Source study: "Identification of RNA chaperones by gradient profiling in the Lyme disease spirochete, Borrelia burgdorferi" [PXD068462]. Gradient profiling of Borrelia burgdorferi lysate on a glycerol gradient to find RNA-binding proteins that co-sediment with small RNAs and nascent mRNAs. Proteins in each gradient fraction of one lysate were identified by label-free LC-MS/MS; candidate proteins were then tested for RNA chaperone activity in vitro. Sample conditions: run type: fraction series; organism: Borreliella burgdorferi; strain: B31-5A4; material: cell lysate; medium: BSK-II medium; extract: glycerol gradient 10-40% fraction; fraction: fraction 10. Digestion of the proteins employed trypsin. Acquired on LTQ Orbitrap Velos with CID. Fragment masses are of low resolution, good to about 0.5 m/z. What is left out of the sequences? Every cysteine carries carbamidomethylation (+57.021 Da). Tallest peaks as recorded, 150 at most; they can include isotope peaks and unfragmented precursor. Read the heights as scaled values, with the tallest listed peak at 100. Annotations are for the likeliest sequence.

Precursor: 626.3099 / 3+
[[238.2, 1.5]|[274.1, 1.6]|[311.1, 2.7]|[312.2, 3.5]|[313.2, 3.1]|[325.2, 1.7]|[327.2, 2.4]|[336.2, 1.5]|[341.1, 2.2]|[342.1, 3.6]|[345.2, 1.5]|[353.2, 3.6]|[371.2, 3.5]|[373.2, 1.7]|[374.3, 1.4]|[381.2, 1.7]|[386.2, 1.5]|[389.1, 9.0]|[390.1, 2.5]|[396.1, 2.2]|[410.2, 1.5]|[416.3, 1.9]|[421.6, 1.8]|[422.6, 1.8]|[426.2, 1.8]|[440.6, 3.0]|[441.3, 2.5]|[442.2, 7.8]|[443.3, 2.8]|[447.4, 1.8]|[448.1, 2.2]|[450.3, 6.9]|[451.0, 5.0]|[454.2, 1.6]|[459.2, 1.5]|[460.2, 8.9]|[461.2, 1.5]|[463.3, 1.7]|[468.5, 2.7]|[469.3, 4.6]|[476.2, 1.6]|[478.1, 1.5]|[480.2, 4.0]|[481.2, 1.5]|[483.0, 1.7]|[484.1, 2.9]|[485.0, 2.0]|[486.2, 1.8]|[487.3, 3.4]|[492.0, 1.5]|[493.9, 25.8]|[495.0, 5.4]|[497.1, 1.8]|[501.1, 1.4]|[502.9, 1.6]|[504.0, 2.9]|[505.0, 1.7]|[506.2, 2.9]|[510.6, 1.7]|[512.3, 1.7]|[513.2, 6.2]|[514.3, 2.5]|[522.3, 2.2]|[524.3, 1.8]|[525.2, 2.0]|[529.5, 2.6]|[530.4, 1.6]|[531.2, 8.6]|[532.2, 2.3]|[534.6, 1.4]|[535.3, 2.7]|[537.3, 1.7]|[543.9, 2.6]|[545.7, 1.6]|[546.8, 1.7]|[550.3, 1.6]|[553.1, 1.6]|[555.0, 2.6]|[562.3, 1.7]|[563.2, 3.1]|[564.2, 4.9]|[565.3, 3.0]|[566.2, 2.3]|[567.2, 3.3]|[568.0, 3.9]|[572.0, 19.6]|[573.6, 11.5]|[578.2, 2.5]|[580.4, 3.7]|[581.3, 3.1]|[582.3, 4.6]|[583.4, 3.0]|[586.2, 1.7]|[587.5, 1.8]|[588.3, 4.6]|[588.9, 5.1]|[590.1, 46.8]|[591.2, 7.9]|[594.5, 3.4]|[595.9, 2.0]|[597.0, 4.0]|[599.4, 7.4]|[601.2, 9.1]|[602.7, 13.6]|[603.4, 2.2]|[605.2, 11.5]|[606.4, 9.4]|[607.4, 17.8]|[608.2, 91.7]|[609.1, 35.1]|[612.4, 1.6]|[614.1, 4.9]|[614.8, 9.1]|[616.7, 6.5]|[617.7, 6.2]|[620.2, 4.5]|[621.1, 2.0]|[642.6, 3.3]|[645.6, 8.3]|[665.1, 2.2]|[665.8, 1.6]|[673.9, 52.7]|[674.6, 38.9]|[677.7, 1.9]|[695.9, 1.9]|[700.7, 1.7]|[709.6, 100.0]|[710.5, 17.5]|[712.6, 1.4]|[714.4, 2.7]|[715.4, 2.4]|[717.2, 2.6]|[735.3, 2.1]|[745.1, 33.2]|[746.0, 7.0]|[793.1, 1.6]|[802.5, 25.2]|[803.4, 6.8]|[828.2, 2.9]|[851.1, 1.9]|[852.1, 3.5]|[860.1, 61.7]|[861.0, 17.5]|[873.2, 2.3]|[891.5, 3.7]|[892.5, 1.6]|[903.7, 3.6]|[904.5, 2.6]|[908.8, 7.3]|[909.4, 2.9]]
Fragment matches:
m/z 487.3: y4+
m/z 601.2: y5+ +N
m/z 714.4: y6+ +I
m/z 493.9: y9++ +SGK
m/z 572.0: y11++ +GV
m/z 645.6: y12++ +M[Oxidation]
m/z 673.9: y13++ +G
m/z 709.6: y14++ +A
m/z 745.1: y15++ +A
m/z 802.5: y16++ +D
m/z 860.1: y17++ +D
m/z 602.7: y18+++ +S
m/z 389.1: b4+
m/z 460.2: b5+ +A
m/z 531.2: b6+ +A
m/z 588.3: b7+ +G
m/z 735.3: b8+ +M[Oxidation]
m/z 891.5: b10+ +GV
m/z 390.1: b4+ iso1
m/z 461.2: b5+ iso1
m/z 532.2: b6+ iso1
m/z 892.5: b10+ iso1
Peptide: ASDDAAGM[Oxidation]GVSGKINAQIR (99%)
Modifications: oxidation on M8
Calculated monoisotopic mass: 1875.9109 Da
Precursor error: -1.6 ppm
Intensity explained: 39%
Bonds covered: 12 of 18
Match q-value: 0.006
Measured neutral mass: 1875.908 Da
Residues whose order the peaks leave open: G9-V10, S11-K13, A16-R19